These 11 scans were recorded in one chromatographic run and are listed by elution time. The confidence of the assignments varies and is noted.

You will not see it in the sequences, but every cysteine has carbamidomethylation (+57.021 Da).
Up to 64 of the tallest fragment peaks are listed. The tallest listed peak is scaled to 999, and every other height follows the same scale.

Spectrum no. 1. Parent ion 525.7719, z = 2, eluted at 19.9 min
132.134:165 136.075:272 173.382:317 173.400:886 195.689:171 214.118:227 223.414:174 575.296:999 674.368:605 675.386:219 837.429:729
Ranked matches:
- GGVYVGAYHK | 0.90
Assignments: 575.296 y5, 674.368 y6, 837.429 y7, 214.118 b3, 136.075 imm Y

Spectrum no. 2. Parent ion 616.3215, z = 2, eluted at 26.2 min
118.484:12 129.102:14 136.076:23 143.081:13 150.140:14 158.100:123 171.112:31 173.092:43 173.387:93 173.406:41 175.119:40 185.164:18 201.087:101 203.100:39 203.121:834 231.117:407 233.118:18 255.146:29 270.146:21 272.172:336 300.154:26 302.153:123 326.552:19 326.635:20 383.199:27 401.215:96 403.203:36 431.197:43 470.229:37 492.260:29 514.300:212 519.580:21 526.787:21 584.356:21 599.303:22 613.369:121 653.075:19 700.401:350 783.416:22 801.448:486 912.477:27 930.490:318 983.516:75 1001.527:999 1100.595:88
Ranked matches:
- MVAETSVIEPR | 0.99
Assignments: 175.119 y1, 272.172 y2, 401.215 y3, 514.300 y4, 613.369 y5, 700.401 y6, 801.448 y7, 930.490 y8, 1001.527 y9, 1100.595 y10, 231.117 b2, 302.153 b3, 431.197 b4, 255.146 y2-NH3, 912.477 y8-H2O, 983.516 y9-H2O, 492.260 y9-H2O++, 203.121 a2, 403.203 a4, 171.112 int(VA), 173.092 int(AE-CO), 201.087 int(AE), 300.154 int(VAE)

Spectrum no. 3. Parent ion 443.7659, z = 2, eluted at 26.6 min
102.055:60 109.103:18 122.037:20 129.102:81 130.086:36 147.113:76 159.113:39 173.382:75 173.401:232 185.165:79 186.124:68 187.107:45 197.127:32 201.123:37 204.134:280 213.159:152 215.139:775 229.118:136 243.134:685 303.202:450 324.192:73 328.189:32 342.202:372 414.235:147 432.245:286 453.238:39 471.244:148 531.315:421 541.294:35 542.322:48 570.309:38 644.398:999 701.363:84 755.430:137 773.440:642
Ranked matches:
- LEIDKVGI | 0.98
Assignments: 531.315 y5, 644.398 y6, 773.440 y7, 243.134 b2, 471.244 b4, 755.430 b7, 453.238 b4-H2O, 215.139 a2, 201.123 int(ID-CO), 229.118 int(ID), 102.055 imm E

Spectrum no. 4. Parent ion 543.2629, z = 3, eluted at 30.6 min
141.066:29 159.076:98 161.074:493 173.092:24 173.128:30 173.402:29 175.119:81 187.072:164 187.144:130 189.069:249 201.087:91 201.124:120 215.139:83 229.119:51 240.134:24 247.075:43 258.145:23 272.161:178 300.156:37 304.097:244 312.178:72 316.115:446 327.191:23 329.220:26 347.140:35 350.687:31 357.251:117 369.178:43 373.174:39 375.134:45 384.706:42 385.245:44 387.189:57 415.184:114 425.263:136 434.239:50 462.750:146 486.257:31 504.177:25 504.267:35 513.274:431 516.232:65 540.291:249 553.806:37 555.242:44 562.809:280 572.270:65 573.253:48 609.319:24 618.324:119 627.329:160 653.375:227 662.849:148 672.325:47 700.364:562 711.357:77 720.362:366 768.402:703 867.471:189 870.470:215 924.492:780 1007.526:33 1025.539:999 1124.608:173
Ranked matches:
- GMDAEVTGVDIDLHR | 0.99
Assignments: 175.119 y1, 312.178 y2, 425.263 y3, 540.291 y4, 653.375 y5, 327.191 y5++, 768.402 y6, 384.706 y6++, 867.471 y7, 434.239 y7++, 924.492 y8, 462.750 y8++, 1025.539 y9, 513.274 y9++, 1124.608 y10, 562.809 y10++, 627.329 y11++, 662.849 y12++, 720.362 y13++, 189.069 b2, 304.097 b3, 375.134 b4, 504.177 b5, 1007.526 y9-H2O, 504.267 y9-H2O++, 553.806 y10-H2O++, 618.324 y11-H2O++, 711.357 y13-H2O++, 161.074 a2, 347.140 a4, 141.066 int(TG-H2O), 159.076 int(TG), 173.092 int(AE-CO), 173.128 int(VT-CO), 187.072 int(DA), 201.087 int(AE), 201.124 int(VT), 229.119 int(EV), 240.134 int(VTG-H2O), 247.075 int(MD), 258.145 int(VTG), 300.156 int(AEV), 316.115 int(DAE), 373.174 int(TGVD), 387.189 int(EVTG), 415.184 int(DAEV)
Likely also present: TLGIPADELR, charge 2, m/z 542.80; its peaks: 215.139 b2, 272.161 b3, 385.245 b4, 700.364 y6, 870.470 y8

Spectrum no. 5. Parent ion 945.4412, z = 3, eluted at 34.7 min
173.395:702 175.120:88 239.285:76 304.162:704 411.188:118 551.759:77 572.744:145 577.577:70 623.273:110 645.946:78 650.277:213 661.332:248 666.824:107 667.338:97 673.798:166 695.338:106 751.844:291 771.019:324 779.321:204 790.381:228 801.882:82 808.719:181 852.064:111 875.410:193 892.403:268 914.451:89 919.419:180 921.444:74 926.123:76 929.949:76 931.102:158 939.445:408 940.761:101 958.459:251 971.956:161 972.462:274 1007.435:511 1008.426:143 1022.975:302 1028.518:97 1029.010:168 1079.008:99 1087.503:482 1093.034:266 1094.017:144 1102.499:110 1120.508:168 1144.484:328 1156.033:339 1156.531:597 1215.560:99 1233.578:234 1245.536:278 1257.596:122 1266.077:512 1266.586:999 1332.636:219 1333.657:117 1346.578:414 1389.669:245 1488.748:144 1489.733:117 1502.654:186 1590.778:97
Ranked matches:
- (-17.03)-QVAELHEEGGSLVGVTTHDLESGSDER | 0.99
Assignments: 175.120 y1, 304.162 y2, 650.277 y6, 779.321 y7, 892.403 y8, 1007.435 y9, 1144.484 y10, 572.744 y10++, 1245.536 y11, 623.273 y11++, 1346.578 y12, 673.798 y12++, 1502.654 y14, 751.844 y14++, 929.949 y18++, 958.459 y19++, 1022.975 y20++, 1087.503 y21++, 1156.033 y22++, 875.410 y25+++, 411.188 b4, 661.332 b6, 790.381 b7, 919.419 b8, 1120.508 b11, 1233.578 b12, 1332.636 b13, 666.824 b13++, 1389.669 b14, 695.338 b14++, 1488.748 b15, 914.451 b18++, 971.956 b19++, 1028.518 b20++, 1093.034 b21++, 1266.077 b25++, 921.444 y18-NH3++, 1102.499 b11-H2O, 1215.560 b12-H2O, 1156.531 b23-NH3++, 939.445 precursor-H2O+++, 972.462 b19++ 13C, 1266.586 b25++ 13C

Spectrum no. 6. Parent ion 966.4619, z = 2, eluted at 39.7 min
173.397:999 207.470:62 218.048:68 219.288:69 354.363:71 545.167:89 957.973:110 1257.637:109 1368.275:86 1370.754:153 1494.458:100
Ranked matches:
- QM(+15.99)GNDILEEELAGPRPF | 0.60
Assignments: 1257.637 y11, 1370.754 y12, 545.167 b5-NH3

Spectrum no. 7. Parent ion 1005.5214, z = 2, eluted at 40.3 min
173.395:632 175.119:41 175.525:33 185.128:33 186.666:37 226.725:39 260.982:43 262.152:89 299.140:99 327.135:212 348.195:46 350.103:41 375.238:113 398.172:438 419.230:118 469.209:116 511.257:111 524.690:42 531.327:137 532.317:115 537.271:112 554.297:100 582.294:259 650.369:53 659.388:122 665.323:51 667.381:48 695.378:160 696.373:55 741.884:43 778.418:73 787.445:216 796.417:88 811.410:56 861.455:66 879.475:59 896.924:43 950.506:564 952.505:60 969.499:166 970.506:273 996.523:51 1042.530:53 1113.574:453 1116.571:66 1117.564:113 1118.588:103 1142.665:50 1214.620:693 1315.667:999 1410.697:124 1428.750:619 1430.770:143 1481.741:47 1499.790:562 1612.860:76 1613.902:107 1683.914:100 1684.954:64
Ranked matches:
- YYALALTTYYQQGVLSR | 0.99
Assignments: 175.119 y1, 262.152 y2, 375.238 y3, 531.327 y5, 659.388 y6, 787.445 y7, 950.506 y8, 1113.574 y9, 1214.620 y10, 1315.667 y11, 1428.750 y12, 1499.790 y13, 1683.914 y15, 327.135 b2, 398.172 b3, 511.257 b4, 582.294 b5, 695.378 b6, 741.884 y13-NH3++, 778.418 b7-H2O, 1042.530 b9-H2O, 299.140 a2, 554.297 a5, 667.381 a6, 996.523 precursor-H2O++, 185.128 int(AL), 348.195 int(YAL), 419.230 int(YALA)

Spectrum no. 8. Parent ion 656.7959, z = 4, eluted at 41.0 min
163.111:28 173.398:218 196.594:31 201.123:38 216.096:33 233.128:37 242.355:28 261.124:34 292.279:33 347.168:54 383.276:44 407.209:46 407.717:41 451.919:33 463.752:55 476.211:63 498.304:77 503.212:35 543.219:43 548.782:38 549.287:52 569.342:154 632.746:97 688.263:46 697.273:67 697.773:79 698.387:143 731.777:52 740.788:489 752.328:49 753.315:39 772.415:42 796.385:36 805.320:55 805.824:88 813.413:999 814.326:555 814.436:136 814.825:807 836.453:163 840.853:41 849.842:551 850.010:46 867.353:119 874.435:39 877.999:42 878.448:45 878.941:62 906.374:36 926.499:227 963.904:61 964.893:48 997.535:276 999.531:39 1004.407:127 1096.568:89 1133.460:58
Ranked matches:
- RLLDAEDLAFSEMEHDFEEGDR | 0.99
Assignments: 347.168 y3, 476.211 y4, 752.328 y6, 867.353 y7, 1004.407 y8, 1133.460 y9, 632.746 y10++, 697.273 y11++, 740.788 y12++, 814.326 y13++, 543.219 y13+++, 849.842 y14++, 906.374 y15++, 963.904 y16++, 383.276 b3, 498.304 b4, 569.342 b5, 698.387 b6, 813.413 b7, 407.209 b7++, 926.499 b8, 463.752 b8++, 997.535 b9, 688.263 y11-H2O++, 731.777 y12-H2O++, 805.320 y13-H2O++, 796.385 b7-NH3, 697.773 y11++ 13C, 805.824 y13-H2O++ 13C, 814.825 y13++ 13C

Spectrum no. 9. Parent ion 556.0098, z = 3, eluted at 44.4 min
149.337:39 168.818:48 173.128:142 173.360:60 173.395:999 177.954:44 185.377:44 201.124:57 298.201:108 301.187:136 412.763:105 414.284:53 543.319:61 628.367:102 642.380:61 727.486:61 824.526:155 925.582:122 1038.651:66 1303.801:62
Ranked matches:
- SLVTNIITPLVTIPGK | 0.90
Assignments: 301.187 y3, 824.526 y8, 412.763 y8++, 925.582 y9, 1038.651 y10, 201.124 b2, 628.367 b6, 173.128 a2

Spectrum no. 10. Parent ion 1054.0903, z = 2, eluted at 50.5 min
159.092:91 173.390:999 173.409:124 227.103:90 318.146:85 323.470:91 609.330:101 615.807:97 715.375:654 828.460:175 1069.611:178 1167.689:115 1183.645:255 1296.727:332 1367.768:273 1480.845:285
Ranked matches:
- STPELVLAINQLLPQLSDR | 0.90
Assignments: 715.375 y6, 828.460 y7, 1069.611 y9, 1183.645 y10, 1296.727 y11, 1367.768 y12, 1480.845 y13, 609.330 b6-H2O, 227.103 int(PE)

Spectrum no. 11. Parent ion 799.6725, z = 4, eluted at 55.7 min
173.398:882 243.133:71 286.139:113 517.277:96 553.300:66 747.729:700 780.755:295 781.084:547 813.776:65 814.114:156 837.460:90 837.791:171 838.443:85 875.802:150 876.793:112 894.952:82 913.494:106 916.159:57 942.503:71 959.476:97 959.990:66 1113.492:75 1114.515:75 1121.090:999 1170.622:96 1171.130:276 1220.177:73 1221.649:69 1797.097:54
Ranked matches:
- GAIESLDAVVPLLEHALGLLAGGDTEHPASSR | 0.90
Assignments: 517.277 y5, 1113.492 y11, 894.952 y18++, 959.476 y19++, 1121.090 y22++, 747.729 y22+++, 1170.622 y23++, 780.755 y23+++, 1220.177 y24++, 813.776 y24+++, 837.460 y25+++, 875.802 y26+++, 913.494 y27+++, 942.503 y28+++, 553.300 b6-H2O, 838.443 b9-H2O, 286.139 int(DAV), 781.084 y23+++ 13C, 814.114 y24+++ 13C, 837.791 y25+++ 13C

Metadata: Sample source (organism): Ferrimicrobium acidiphilum DSM 19497. Conditions of this sample: run type: fraction series; strain: DSM 19497; material: cells; fraction: basic reverse phase fraction 06. Protein cleavage by trypsin. Instrument and fragmentation method: Orbitrap Fusion, HCD.